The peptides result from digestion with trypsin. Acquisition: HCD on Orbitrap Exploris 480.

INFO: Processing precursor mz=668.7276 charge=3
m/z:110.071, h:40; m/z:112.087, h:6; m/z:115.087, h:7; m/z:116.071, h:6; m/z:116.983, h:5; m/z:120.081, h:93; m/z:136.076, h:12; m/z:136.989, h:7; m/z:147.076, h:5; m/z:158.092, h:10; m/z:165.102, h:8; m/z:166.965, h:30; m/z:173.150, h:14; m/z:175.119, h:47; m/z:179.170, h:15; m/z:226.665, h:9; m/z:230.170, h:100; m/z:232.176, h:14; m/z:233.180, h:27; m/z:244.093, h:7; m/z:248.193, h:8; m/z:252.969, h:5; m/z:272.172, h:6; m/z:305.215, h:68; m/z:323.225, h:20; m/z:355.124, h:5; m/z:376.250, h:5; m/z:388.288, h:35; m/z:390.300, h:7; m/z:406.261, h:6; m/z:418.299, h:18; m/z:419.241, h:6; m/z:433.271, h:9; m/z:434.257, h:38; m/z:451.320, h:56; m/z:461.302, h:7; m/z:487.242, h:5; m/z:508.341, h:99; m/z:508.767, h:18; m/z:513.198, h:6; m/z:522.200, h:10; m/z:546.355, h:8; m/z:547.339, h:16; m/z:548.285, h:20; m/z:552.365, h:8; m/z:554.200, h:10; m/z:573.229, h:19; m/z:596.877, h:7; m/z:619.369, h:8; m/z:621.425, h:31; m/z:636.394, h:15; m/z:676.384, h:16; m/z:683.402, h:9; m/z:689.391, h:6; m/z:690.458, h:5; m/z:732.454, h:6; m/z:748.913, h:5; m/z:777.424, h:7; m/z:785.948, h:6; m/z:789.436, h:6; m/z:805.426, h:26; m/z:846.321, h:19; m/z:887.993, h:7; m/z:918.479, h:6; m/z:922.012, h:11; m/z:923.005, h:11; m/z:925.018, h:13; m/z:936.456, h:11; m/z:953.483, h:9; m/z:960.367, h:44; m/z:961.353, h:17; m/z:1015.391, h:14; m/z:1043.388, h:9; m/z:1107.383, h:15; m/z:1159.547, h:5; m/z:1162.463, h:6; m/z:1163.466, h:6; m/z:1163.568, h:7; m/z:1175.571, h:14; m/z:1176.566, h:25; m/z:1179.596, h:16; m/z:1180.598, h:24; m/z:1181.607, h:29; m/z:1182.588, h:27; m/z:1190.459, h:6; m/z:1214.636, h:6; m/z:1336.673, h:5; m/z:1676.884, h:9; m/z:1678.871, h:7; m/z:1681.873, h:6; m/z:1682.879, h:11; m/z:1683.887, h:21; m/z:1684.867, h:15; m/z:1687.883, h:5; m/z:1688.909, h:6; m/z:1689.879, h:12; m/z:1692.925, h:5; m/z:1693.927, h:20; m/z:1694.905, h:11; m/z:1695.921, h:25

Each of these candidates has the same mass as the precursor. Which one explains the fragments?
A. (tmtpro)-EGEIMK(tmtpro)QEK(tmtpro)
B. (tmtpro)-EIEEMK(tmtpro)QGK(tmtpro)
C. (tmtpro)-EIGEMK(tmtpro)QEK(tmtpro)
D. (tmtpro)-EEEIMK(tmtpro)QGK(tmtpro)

(tmtpro)-EIEEMK(tmtpro)QGK(tmtpro), listed as B.

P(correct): 99%
Peak labels:
* 305.215 = cleaved tag
* 406.261 = a1
* 434.257 = b1
* 451.320 = y1
* 508.341 = y2
* 547.339 = b2
* 619.369 = y3-NH3
* 636.394 = y3
* 676.384 = b3
* 748.913 = b7 2+
* 777.424 = b8 2+
* 785.948 = y8 2+
* 805.426 = b4
* 936.456 = b5